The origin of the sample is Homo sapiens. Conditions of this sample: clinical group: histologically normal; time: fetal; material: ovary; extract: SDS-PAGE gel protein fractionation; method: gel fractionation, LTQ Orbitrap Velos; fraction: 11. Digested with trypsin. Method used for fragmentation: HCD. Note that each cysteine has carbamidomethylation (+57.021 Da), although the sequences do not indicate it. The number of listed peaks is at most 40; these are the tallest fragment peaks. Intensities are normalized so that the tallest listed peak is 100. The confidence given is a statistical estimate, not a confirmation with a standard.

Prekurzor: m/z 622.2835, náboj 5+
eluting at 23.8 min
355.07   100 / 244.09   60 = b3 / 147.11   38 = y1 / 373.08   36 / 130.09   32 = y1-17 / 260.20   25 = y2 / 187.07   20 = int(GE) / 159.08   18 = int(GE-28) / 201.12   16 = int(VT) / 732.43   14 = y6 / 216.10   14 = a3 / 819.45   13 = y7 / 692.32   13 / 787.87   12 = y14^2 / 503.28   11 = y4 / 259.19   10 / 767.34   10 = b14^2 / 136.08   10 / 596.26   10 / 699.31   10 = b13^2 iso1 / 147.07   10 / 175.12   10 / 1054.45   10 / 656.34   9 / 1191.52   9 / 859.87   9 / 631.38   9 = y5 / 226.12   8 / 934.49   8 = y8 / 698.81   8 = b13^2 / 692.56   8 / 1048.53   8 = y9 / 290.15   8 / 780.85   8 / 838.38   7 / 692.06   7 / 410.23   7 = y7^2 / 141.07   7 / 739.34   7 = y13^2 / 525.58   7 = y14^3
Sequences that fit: {"GGEVTDHSVRDQDHPDGQENDSTKNEIK": 0.90}
Modifications: none
Formula: C124H195N41O53
Matched intensity: 55%
Bonds covered: 12 of 27
Protein match: ADP-ribose glycohydrolase MACROD2 (MACROD2, A1Z1Q3)
Residues: 313-340
Organism: Homo sapiens
Observed mass: 3106.381 Da
Order not fixed by the main ion series: G1-E3, V4-D13, D16-E19, N25-E26